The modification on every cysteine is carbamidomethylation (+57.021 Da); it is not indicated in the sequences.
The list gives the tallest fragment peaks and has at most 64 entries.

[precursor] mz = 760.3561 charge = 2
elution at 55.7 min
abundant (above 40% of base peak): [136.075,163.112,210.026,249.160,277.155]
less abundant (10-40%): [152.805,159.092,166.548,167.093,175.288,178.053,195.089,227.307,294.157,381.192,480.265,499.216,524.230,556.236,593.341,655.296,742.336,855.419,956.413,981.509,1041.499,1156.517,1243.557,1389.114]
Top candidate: LYSDWLSVGHVDE [99%]
Calculated monoisotopic mass: 1518.6991 Da
Mass error: -0.9 ppm
Share of listed intensity explained: 64%
Bond coverage: 7 of 12
Precursor neutral mass: 1518.698 Da
Order not fixed by the main ion series: L1-Y2, S7-V8, H10-E13
Peaks accounted for: 136.075 -> Y immonium; 159.092 -> W immonium; 167.093 -> GH-CO internal; 195.089 -> GH internal; 249.160 -> a2+; 277.155 -> b2+; 294.157 -> VGH internal; 499.216 -> y4+; 556.236 -> y5+; 742.336 -> y7+; 855.419 -> y8+; 1041.499 -> y9+; 1156.517 -> y10+; 1243.557 -> y11+

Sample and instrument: Proteins were digested with trypsin. Recorded with HCD fragmentation (instrument: Q Exactive).